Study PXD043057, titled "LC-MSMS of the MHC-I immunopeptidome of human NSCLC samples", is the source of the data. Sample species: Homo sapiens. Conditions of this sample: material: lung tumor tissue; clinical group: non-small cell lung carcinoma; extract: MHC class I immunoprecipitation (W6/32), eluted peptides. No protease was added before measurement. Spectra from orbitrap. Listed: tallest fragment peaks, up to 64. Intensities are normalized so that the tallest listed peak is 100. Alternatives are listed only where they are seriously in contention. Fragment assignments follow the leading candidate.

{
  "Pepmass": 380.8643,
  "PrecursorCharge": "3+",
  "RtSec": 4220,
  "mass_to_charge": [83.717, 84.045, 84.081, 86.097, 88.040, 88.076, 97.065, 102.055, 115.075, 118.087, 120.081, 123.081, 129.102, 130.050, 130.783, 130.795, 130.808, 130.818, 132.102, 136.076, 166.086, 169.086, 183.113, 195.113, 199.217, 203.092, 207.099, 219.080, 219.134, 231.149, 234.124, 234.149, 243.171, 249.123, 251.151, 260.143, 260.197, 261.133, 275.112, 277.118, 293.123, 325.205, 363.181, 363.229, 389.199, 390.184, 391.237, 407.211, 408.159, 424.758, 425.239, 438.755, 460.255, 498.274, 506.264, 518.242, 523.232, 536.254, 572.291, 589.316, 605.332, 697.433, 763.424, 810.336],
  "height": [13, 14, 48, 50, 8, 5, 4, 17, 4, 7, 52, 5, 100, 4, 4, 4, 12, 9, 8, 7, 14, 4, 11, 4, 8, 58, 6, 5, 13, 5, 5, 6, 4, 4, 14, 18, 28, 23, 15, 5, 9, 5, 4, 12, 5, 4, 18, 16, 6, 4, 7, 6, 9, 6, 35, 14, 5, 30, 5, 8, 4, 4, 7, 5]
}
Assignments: y1 +I = 132.102, y2 +K = 260.197, y3 +M = 391.237, y4 +D = 506.264, y5 +V = 605.332, b2 +KM = 260.143, b3 +F = 407.211, b4 +E = 536.254, y2-NH3 = 243.171, b3-H2O = 389.199, b3-NH3 = 390.184, b4-H2O = 518.242, internal MFE = 408.159, immonium E-H2O = 84.045, immonium K-NH3 = 84.081, immonium L/I = 86.097, immonium D = 88.040, immonium E = 102.055, immonium F = 120.081
Putative peptide: KMFEVDMKI - 0.99
Elemental formula: C51H85N11O14S2; Monoisotopic mass: 1139.5719 Da; Precursor mass error: -0.7 ppm; Protein match: Poly(A) polymerase alpha (PAPOLA, P51003); Location: 475-483; Protein's organism: Homo sapiens; Order not fixed by the main ion series: K1-M2